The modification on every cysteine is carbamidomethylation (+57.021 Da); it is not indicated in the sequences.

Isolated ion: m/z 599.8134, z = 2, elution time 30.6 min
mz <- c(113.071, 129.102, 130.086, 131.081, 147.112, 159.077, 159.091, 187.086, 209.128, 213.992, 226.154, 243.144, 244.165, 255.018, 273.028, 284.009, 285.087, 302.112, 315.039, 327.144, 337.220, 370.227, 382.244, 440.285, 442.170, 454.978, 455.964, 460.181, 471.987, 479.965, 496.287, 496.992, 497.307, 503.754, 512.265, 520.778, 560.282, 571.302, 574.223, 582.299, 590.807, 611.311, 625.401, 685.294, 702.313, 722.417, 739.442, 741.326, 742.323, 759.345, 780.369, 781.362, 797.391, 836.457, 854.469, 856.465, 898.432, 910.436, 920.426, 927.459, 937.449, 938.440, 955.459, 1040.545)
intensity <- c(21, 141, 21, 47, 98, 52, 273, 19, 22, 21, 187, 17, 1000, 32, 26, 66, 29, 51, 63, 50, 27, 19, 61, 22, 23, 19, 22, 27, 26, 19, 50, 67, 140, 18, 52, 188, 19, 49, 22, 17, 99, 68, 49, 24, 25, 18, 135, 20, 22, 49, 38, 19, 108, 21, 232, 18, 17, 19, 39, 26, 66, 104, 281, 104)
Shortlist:
#1 GTWDNKGPVPK 0.99
Elemental formula: C54H83N15O16
Mass error: -1.6 ppm
Matched intensity: 80%
Cleavages seen: 9 of 10
Protein match: YTH domain-containing family protein 1 (YTHDF1, Q9BYJ9)
Position in protein: 272-282
Organism: Homo sapiens
Precursor neutral mass: 1197.612 Da
Fragment matches: {"y1-H2O": 129.102, "y1-NH3": 130.086, "a2": 131.081, "y1": 147.112, "b2": 159.077, "W immonium": 159.091, "y2-H2O": 226.154, "int NK": 243.144, "y2": 244.165, "int WD": 302.112, "b3-H2O": 327.144, "y7^2": 370.227, "int KGPV": 382.244, "y4": 440.285, "b4-H2O": 442.170, "b4": 460.181, "y5": 497.307, "y9-NH3^2": 512.265, "y9^2": 520.778, "y10^2": 571.302, "b5": 574.223, "parent-H2O^2": 590.807, "y6": 625.401, "b6-NH3": 685.294, "b6": 702.313, "y7-NH3": 722.417, "y7": 739.442, "b7-H2O": 741.326, "b7": 759.345, "y8-H2O": 836.457, "y8": 854.469, "a9": 927.459, "b9-H2O": 937.449, "b9-NH3": 938.440, "b9": 955.459, "y9": 1040.545}

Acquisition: Sample from Homo sapiens. Frag. method: HCD.